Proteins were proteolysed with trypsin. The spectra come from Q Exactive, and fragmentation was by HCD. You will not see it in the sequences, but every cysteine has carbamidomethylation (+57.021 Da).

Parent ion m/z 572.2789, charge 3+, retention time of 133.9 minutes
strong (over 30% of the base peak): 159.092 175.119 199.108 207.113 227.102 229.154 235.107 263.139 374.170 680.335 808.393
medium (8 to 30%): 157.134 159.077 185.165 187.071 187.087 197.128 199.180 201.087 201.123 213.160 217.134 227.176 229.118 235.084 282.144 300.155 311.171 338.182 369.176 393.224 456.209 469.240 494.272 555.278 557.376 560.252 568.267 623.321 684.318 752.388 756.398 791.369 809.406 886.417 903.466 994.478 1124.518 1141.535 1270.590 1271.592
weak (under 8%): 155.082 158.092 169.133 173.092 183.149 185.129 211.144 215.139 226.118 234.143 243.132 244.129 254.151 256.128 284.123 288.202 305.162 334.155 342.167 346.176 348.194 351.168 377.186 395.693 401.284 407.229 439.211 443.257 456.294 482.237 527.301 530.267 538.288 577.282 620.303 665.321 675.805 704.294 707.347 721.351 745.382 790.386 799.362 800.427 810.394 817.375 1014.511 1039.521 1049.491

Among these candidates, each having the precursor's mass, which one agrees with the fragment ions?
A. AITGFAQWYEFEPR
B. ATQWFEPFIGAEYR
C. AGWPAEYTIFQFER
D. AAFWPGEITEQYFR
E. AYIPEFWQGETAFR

Candidate E: AYIPEFWQGETAFR. Tally of matched b and y ions: 2 for A, 3 for B, 2 for C, 3 for D and 13 for E.

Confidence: high
Peaks accounted for:
mz,ion
158.09,y1-NH3
159.09,immonium W
175.12,y1
207.11,a2
235.11,b2
305.16,y2-NH3
348.19,b3
374.17,int(PEF)
393.22,y3
395.69,y7-H2O 2+
494.27,y4
560.25,int(PEFW)
623.32,y5
675.81,y11-NH3 2+
680.34,y6
684.32,y11 2+
721.35,b6
790.39,y7-H2O
791.37,y7-NH3
808.39,y7
994.48,y8
1124.52,y9-NH3
1141.54,y9
1270.59,y10
1271.59,y10 M+1